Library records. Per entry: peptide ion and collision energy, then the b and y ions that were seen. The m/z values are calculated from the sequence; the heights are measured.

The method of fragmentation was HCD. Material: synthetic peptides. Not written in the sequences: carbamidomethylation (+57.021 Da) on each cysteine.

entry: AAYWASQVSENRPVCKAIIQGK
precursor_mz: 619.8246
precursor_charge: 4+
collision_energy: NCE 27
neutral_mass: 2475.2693
M/Z	Int.	assignment
143.081	0.09	b_2
147.113	0.04	y_1
204.134	0.04	y_2
306.145	0.14	b_3
332.193	0.02	y_3
445.277	0.04	y_4
461.934	0.02	y_12(3+)
492.224	0.08	b_4
533.959	0.04	y_14(3+)
557.326	0.02	y_10(2+)
558.361	0.02	y_5
563.261	0.05	b_5
566.982	0.05	y_15(3+)
609.668	0.06	y_16(3+)
629.398	0.05	y_6
635.377	0.02	y_11(2+)
638.679	0.35	y_17(3+)
662.358	1.00	y_18(3+)
692.398	0.07	y_12(2+)
724.385	0.60	y_19(3+)
756.919	0.08	y_13(2+)
777.395	0.02	b_21(3+)
778.739	0.21	y_20(3+)
800.435	0.49	y_14(2+)
802.418	0.04	y_21(3+)
849.970	0.33	y_15(2+)
913.999	0.08	y_16(2+)
957.515	0.22	y_17(2+)
993.033	0.25	y_18(2+)
//

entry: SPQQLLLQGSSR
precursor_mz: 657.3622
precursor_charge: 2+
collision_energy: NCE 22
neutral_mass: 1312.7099
M/Z	Int.	assignment
406.204	0.80	y_4
441.209	0.40	b_4
534.263	0.80	y_5
554.293	0.60	b_5
565.320	0.60	y_10(2+)
613.846	0.40	y_11(2+)
647.347	1.00	y_6
667.377	0.60	b_6
760.431	1.00	y_7
780.461	0.20	b_7
873.515	0.60	y_8
908.520	0.20	b_8
1001.574	0.40	y_9
//

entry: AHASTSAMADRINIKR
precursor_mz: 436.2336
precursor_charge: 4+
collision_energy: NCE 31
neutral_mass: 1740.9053
M/Z	Int.	assignment
175.119	0.23	y_1
209.103	0.22	b_2
278.130	0.01	b_6(2+)
280.140	0.11	b_3
303.214	0.03	y_2
329.202	0.03	y_8(3+)
367.172	0.04	b_4
372.882	0.05	y_9(3+)
379.169	0.01	b_8(2+)
396.561	0.01	y_10(3+)
400.267	0.17	y_6(2+)
416.298	0.01	y_3
457.780	0.16	y_7(2+)
468.220	0.04	b_5
493.299	1.00	y_8(2+)
523.272	0.04	b_15(3+)
555.252	0.11	b_6
557.630	0.01	y_15(3+)
558.819	0.77	y_9(2+)
594.338	0.28	y_10(2+)
626.289	0.10	b_7
637.854	0.13	y_11(2+)
643.425	0.02	y_5
688.377	0.05	y_12(2+)
731.893	0.02	y_13(2+)
//